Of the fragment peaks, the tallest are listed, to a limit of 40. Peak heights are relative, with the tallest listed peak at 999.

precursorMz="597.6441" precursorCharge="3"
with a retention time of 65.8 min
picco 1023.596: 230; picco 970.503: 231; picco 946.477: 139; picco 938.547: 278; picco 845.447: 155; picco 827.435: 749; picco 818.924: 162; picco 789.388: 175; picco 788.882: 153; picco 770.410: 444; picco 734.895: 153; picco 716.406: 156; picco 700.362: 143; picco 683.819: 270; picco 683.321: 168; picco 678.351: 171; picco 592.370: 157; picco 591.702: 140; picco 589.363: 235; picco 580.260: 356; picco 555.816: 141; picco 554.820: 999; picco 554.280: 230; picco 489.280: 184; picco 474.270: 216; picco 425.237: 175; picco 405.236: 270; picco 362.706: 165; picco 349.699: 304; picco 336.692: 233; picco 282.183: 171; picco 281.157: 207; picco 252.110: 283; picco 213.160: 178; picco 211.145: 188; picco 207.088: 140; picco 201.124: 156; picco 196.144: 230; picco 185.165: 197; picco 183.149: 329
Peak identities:
b2 252.110
y7-H2O²⁺ 349.699
b7²⁺ 405.236
y5 489.280
y12²⁺ 678.351
y7 716.406
y13²⁺ 734.895
y14²⁺ 770.410
y15-NH3²⁺ 818.924
y15²⁺ 827.435
y8 845.447
b8 946.477
Proposed sequence: HNALLIFDEVQTGVGR plus a sodium ion in place of a proton (+21.982 Da), site not determined, 90%
Observed mass: 1789.910 Da

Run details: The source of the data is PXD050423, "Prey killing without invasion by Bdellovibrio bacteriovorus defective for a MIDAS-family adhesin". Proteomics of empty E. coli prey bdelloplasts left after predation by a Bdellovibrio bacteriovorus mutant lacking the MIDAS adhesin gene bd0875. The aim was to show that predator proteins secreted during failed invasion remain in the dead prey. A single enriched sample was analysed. Sample details: organism: Escherichia coli prey with Bdellovibrio bacteriovorus predator; strain: B. bacteriovorus HD100 Δbd0875 on E. coli S17-1; material: empty bdelloplasts enriched by Percoll gradient; genotype: predator deletion of bd0875 (MIDAS adhesin). Proteins were digested with trypsin. Instrument and fragmentation method: Q Exactive, HCD.